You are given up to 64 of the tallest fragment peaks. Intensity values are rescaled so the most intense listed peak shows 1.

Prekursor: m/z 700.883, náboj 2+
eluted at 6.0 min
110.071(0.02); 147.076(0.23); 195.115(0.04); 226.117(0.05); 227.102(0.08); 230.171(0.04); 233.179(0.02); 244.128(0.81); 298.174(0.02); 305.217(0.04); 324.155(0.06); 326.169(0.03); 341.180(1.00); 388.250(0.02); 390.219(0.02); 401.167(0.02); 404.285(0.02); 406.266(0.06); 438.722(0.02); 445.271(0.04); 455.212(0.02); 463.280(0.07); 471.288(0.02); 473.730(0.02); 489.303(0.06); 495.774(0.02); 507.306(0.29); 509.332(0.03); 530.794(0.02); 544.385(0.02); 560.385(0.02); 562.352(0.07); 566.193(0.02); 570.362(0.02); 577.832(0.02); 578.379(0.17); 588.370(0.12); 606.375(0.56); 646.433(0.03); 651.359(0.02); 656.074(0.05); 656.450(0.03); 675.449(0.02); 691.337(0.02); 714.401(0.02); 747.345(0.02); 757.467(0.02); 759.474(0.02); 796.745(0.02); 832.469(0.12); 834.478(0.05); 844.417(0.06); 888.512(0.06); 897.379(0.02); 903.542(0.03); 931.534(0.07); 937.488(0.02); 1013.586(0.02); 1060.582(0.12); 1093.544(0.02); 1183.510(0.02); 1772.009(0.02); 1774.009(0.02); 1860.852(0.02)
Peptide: (+304.21)-TTVPEVEPPQ 99%
Calculated mass: 1399.7520 Da | Explained intensity: 74% | Protein: Peripherin (PRPH, P41219) | Precursor neutral mass: 1399.751 Da | Cleavage: one end was not made by the enzyme | Residues the ladder does not order: T1-T2, P4-E5
Assignments:
110.071(0.02) = ?; 147.076(0.23) = y1+; 195.115(0.04) = ?; 226.117(0.05) = y2-H2O+; 227.102(0.08) = y2-NH3+; 230.171(0.04) = ?; 233.179(0.02) = ?; 244.128(0.81) = y2+; 298.174(0.02) = internal TVP; 305.217(0.04) = ?; 324.155(0.06) = y3-NH3+; 326.169(0.03) = internal VPE; 341.180(1.00) = y3+; 388.250(0.02) = ?; 390.219(0.02) = ?; 401.167(0.02) = ?; 404.285(0.02) = ?; 406.266(0.06) = ?; 438.722(0.02) = ?; 445.271(0.04) = ?; 455.212(0.02) = internal PEVE; 463.280(0.07) = ?; 471.288(0.02) = ?; 473.730(0.02) = ?; 489.303(0.06) = ?; 495.774(0.02) = ?; 507.306(0.29) = b2+; 509.332(0.03) = ?; 530.794(0.02) = ?; 544.385(0.02) = ?; 560.385(0.02) = ?; 562.352(0.07) = ?; 566.193(0.02) = ?; 570.362(0.02) = ?; 577.832(0.02) = ?; 578.379(0.17) = a3+; 588.370(0.12) = b3-H2O+; 606.375(0.56) = b3+; 646.433(0.03) = ?; 651.359(0.02) = ?; 656.074(0.05) = ?; 656.450(0.03) = ?; 675.449(0.02) = ?; 691.337(0.02) = ?; 714.401(0.02) = ?; 747.345(0.02) = ?; 757.467(0.02) = ?; 759.474(0.02) = ?; 796.745(0.02) = ?; 832.469(0.12) = b5+; 834.478(0.05) = ?; 844.417(0.06) = ?; 888.512(0.06) = ?; 897.379(0.02) = ?; 903.542(0.03) = a6+; 931.534(0.07) = b6+; 937.488(0.02) = ?; 1013.586(0.02) = ?; 1060.582(0.12) = b7+; 1093.544(0.02) = ?; 1183.510(0.02) = ?; 1772.009(0.02) = ?; 1774.009(0.02) = ?; 1860.852(0.02) = ?

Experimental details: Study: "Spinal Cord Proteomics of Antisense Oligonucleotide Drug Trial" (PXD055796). Sample source (organism): Homo sapiens. Experimental condition: run type: fraction series; material: spinal cord tissue; extract: high-pH reversed-phase peptide fraction; fraction: 43. Peptides were produced with trypsin as the protease. Instrument: Orbitrap Astral, HCD.